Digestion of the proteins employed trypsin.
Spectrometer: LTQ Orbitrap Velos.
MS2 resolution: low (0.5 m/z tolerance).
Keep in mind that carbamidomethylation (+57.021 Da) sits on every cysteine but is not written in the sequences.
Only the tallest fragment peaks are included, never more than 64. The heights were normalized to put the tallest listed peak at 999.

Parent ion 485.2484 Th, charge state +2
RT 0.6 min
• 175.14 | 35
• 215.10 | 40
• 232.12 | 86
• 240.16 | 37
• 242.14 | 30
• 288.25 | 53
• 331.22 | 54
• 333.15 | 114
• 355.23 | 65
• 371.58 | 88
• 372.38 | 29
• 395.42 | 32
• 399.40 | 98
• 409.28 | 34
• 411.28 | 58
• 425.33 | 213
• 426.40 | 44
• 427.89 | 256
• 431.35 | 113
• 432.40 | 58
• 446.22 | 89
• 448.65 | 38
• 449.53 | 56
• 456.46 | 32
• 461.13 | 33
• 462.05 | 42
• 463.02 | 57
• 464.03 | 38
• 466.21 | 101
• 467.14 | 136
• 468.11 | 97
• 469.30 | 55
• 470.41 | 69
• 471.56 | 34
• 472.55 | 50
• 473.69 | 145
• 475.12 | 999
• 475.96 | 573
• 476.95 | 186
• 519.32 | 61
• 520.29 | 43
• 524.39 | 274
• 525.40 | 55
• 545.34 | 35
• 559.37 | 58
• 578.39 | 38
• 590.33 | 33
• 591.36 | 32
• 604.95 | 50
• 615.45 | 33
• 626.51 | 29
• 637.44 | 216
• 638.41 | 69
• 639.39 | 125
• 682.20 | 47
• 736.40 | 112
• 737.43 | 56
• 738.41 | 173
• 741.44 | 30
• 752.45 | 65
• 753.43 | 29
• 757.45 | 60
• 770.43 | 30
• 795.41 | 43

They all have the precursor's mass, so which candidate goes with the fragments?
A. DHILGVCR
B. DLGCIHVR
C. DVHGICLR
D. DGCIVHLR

It is D, DGCIVHLR. Counting the matched b and y ions gives 4 for A, 9 for B, 8 for C and 12 for D.

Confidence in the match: 0.99
Peak labels: 524.39: y4, 427.89: y7²⁺, 637.44: y5, 425.33: y3, 333.15: b3, 399.40: y6²⁺, 446.22: b4, 638.41: y5 isotope, 525.40: y4 isotope, 288.25: y2, 426.40: y3 isotope, 795.41: b7, 175.14: y1, 545.34: b5